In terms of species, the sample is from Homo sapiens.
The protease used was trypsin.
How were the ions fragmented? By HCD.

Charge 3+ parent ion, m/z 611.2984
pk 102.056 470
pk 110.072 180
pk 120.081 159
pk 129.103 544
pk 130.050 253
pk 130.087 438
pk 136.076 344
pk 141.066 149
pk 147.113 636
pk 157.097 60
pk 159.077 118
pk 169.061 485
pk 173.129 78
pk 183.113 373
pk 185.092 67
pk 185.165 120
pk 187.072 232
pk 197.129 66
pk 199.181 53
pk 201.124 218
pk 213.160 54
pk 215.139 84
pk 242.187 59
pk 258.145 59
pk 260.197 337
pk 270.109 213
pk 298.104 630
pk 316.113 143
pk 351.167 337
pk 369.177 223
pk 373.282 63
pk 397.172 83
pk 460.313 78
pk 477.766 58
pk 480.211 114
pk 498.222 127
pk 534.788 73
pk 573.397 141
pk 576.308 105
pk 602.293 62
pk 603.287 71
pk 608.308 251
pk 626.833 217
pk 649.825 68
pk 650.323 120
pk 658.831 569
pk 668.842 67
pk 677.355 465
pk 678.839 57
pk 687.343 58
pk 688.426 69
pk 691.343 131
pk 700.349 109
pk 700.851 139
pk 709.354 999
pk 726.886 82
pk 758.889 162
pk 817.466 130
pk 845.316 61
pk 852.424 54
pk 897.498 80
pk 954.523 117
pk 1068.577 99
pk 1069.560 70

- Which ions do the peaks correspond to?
  147.113 y1, 260.197 y2, 373.282 y3, 460.313 y4, 573.397 y5, 688.426 y6, 817.466 y7, 954.523 y8, 477.766 y8(2+), 1068.577 y9, 534.788 y9(2+), 608.308 y10(2+), 658.831 y11(2+), 709.354 y12(2+), 758.889 y13(2+), 187.072 b2, 316.113 b3, 129.103 y1-H2O, 130.087 y1-NH3, 242.187 y2-H2O, 576.308 y10-CH4SO(2+), 626.833 y11-CH4SO(2+), 649.825 y11-H2O(2+), 650.323 y11-NH3(2+), 677.355 y12-CH4SO(2+), 700.349 y12-H2O(2+), 726.886 y13-CH4SO(2+), 169.061 b2-H2O, 298.104 b3-H2O, 397.172 b4-H2O, 498.222 b5-H2O, 102.056 a1, 159.077 a2, 173.129 int(VT-CO), 183.113 int(VT-H2O), 201.124 int(VT), 110.072 immonium H, 700.851 y12-H2O(2+)+i

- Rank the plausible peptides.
  EGEVTTM(+15.99)NHEDLSLLK
Confidence in the match: firm
Also possible: none in contention

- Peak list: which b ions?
  b2 and b3.

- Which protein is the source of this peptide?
  ATP-dependent RNA helicase SUPV3L1, mitochondrial (SUPV3L1, Q8IYB8), residues 480 to 495.

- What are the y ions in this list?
  y1, y2, y3, y4, y5, y6, y7, y8, y9, y10, y11, y12 and y13.